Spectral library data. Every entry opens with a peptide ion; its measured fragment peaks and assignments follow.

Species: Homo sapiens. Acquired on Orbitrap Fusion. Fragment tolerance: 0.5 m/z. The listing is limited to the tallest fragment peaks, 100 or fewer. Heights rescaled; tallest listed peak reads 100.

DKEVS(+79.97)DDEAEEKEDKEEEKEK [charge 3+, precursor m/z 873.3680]
184.11 3%
209.08 8%
226.11 16% = b2-H2O
227.04 6%
240.12 9%
244.09 17% = b2
258.10 6%
276.12 6% = y2
355.11 8% = b3-H2O
356.26 3%
373.11 15% = b3
374.12 4% = b3 iso1
385.13 3%
404.22 4% = y3
472.25 7% = b4
510.16 3%
533.23 5% = y4
629.07 3%
637.80 2%
639.05 3% = b5
646.54 5%
662.30 5% = y5
711.05 3%
741.65 2%
754.19 5% = b6
759.37 3%
773.37 3%
786.61 3%
790.48 3%
791.59 5%
792.32 8%
793.21 3%
796.60 6%
798.36 4%
801.56 4% = b14-H3PO4^2
802.62 17%
805.53 3%
806.23 3%
811.20 9% = y13^2
823.16 3%
828.90 5%
829.84 3%
834.96 33% = y20^3
835.75 6%
840.95 100% = precursor-H3PO4^3
841.75 11%
842.51 3%
850.98 3%
866.53 4%
867.30 2%
867.99 11%
875.49 11% = y14^2
876.37 4%
888.19 4%
901.45 3% = y7-H2O
919.43 10% = y7
920.34 4% = y7 iso1
933.15 9% = y15^2
934.15 3%
936.92 3%
981.80 6%
990.84 8%
994.69 3%
1001.50 8%
1002.42 3%
1007.52 3%
1016.50 16% = y8-H2O
1017.43 7%
1025.13 18% = y17-H3PO4^2
1025.90 8%
1034.32 8% = y8 or b17-H2O^2
1035.26 6%
1039.06 5%
1057.39 5%
1059.10 3% = b18-H3PO4^2
1059.88 3%
1065.63 12%
1066.45 12%
1074.63 51%
1075.52 27%
1083.58 4%
1101.36 3%
1114.27 4%
1121.20 9%
1123.19 6%
1124.03 4%
1130.15 29%
1131.04 10%
1139.15 45% = y19-H3PO4^2
1140.00 24%
1140.95 3%
1145.48 4% = y9-H2O
1163.45 9% = y9
1164.49 4% = y9 iso1
1178.71 5%
1179.44 3%
1187.87 6%
1229.43 4% = b11-H3PO4
1291.60 3% = y10
1420.52 4% = y11
Match confidence: 99%